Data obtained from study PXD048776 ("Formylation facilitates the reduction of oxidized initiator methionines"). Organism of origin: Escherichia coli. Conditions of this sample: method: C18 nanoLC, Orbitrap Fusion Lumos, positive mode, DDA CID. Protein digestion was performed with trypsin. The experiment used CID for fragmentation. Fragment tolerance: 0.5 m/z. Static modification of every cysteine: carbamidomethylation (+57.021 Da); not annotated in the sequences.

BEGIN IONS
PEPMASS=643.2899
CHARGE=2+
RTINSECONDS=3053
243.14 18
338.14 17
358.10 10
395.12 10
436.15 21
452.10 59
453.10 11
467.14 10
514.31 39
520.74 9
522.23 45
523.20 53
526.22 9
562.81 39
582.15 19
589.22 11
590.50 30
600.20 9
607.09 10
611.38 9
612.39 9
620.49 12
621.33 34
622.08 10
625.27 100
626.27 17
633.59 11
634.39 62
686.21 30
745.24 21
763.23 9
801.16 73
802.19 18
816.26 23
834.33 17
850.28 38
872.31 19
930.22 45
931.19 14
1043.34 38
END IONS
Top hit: EILEDYAGGM[Dioxidation]R
Probability correct: 0.85
Not ruled out: something unlisted (0.15)
Calculated mass: 1284.5656 Da
Explained intensity: 58%
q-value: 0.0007
Protein match: NADH-quinone oxidoreductase subunit F (nuoF, P31979)
Location: 272-282
Order not fixed by the main ion series: E1-I2, G9-R11
Fragment annotation:
m/z 395.12: y3
m/z 452.10: y4
m/z 523.20: y5
m/z 686.21: y6
m/z 801.16: y7
m/z 930.22: y8
m/z 1043.34: y9
m/z 522.23: y9 2+
m/z 243.14: b2
m/z 600.20: b5
m/z 763.23: b6
m/z 834.33: b7
m/z 467.14: b4-H2O
m/z 582.15: b5-H2O
m/z 745.24: b6-H2O
m/z 816.26: b7-H2O
m/z 338.14: b3-H2O or y2
m/z 634.39: p-H2O 2+
m/z 453.10: y4 isotope
m/z 802.19: y7 isotope
m/z 931.19: y8 isotope